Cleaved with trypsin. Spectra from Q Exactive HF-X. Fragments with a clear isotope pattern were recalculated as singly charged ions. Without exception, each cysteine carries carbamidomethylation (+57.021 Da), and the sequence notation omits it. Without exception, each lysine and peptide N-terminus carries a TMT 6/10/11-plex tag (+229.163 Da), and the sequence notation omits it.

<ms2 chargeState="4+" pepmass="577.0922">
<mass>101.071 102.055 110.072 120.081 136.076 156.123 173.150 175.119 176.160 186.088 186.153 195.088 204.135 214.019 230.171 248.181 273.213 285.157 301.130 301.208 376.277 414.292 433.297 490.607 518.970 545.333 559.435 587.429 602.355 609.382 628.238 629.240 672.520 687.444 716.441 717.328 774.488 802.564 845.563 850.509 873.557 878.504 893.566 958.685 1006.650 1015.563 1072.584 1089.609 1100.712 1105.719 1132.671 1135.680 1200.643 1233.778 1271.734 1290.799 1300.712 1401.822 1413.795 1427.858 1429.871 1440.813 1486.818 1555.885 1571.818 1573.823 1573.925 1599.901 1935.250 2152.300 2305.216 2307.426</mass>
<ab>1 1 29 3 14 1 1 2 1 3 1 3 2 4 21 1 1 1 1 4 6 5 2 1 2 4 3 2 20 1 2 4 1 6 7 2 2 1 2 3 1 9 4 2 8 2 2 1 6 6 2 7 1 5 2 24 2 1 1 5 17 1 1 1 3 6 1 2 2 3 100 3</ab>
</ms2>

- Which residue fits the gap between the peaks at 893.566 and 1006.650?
  The spacing comes out at 113.084. That corresponds to leucine or isoleucine (L/I), residue mass 113.084.

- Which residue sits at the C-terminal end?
  The residue is lysine (K).

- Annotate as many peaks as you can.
  101.071 [Imm-Q], 110.072 [Imm-H], 136.076 [Imm-Y], 230.171 [intact tag], 273.213 [a_1], 285.157 [int GQV], 301.208 [b_1], 376.277 [y_1], 414.292 [b_2], 545.333 [b_3], 602.355 [b_4], 850.509 [a_6], 878.504 [b_6], 893.566 [y_3], 1006.650 [y_4], 1015.563 [b_7], 1072.584 [b_8], 1105.719 [y_5], 1200.643 [b_9], 1233.778 [y_6], 1290.799 [y_7], 1427.858 [y_8]

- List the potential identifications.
  * ALMGLYHGQVLCKK - 99%

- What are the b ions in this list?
  b1, b2, b3, b4, b6, b7, b8 and b9.